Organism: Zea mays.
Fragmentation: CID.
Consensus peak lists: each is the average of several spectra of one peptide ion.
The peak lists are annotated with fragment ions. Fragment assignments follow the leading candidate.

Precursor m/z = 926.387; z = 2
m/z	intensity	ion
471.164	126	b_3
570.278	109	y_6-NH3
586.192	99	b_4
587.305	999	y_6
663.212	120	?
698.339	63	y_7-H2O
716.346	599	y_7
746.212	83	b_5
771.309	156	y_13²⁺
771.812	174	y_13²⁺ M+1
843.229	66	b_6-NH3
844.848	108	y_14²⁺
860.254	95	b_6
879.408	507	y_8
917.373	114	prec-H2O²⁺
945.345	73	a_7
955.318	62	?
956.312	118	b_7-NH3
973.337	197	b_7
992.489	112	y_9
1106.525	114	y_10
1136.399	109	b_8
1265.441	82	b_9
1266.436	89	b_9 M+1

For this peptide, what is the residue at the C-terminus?
K, that is, lysine.

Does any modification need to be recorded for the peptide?
Yes, the peptide carries carbamidomethylation on C3 and carbamidomethylation on C5.

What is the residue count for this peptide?
Residues: 15.

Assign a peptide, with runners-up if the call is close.
YFC[+57.0215]DC[+57.0215]NLYEPSANAK 99%